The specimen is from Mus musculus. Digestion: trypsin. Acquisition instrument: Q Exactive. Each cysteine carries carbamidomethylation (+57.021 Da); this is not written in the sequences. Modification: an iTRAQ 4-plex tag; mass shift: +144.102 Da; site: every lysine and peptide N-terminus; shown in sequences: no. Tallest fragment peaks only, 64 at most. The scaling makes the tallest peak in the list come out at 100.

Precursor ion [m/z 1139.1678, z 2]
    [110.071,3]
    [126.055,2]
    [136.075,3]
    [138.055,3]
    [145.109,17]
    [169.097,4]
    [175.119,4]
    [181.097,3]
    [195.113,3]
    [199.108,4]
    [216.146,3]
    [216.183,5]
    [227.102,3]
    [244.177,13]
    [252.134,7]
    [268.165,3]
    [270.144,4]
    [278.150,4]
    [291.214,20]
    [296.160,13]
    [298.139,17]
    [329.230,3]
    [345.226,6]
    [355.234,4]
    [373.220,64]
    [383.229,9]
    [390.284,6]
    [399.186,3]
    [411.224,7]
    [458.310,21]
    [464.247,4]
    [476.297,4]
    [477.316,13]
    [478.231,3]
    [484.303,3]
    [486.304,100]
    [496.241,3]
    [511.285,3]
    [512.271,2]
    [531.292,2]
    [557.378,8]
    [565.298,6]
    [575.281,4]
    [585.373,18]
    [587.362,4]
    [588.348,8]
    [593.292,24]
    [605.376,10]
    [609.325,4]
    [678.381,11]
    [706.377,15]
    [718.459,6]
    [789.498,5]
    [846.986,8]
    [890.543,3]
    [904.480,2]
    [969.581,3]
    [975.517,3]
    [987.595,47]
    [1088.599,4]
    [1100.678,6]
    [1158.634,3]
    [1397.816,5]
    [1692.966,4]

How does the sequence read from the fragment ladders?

With m/z 1139.1678 and charge 2+, the precursor has a neutral mass of 2276.321 Da.

Take water plus a proton (19.018) as the start and read the y series from the C-terminus:
y1 291.214: +272.196 = K(+144.10)
y2 390.284: +99.070 = V
y3 477.316: +87.032 = S
y4 605.376: +128.060 = Q
y5 718.459: +113.083 = L/I
y6 789.498: +71.039 = A
y7 890.543: +101.045 = T
y8 987.595: +97.052 = P
y9 1100.678: +113.083 = L/I
y ion 1397.816: +297.138 = a stretch of undetermined residues
y ion 1692.966: +295.150 = a stretch of undetermined residues
From the end of the y ladder to the whole peptide (MH+): 584.36 = a stretch of undetermined residues

For the b series, read from the N-terminus and start from a proton (1.007):
b1 244.177: +243.170 = V with the terminal +144.10
b2 373.220: +129.043 = E
b3 486.304: +113.084 = L/I
b4 585.373: +99.069 = V

Result: VELV[295.150 Da][297.138 Da]LPTALQSVK, incomplete where a mass is shown. I and L are not distinguished.

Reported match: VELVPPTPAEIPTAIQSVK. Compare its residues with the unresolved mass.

The gap of 295.150 is PPT, calculated 295.153.
The gap of 297.138 is PAE, calculated 297.132.
Total: 2276.324 Da calculated, 2276.321 Da from the precursor.

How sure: very strong, 99%
Identified fragments: 291.214 y1 | 390.284 y2 | 477.316 y3 | 605.376 y4 | 718.459 y5 | 789.498 y6 | 890.543 y7 | 987.595 y8 | 1100.678 y9 | 1397.816 y12 | 1692.966 y15 | 846.986 y15++ | 244.177 b1 | 373.220 b2 | 486.304 b3 | 585.373 b4 | 587.362 y4-H2O | 588.348 y4-NH3 | 969.581 y8-H2O | 216.183 a1 | 345.226 a2 | 458.310 a3 | 557.378 a4 | 169.097 internal PA | 181.097 internal PT-H2O | 195.113 internal PP | 199.108 internal PT | 252.134 internal TPA-H2O | 270.144 internal TPA | 278.150 internal PPT-H2O | 296.160 internal PPT | 298.139 internal PAE | 383.229 internal IPTA | 399.186 internal TPAE | 411.224 internal PAEI | 464.247 internal PPTPA | 496.241 internal PTPAE | 511.285 internal PTAIQ | 593.292 internal PPTPAE | 609.325 internal PTPAEI | 145.109 intact tag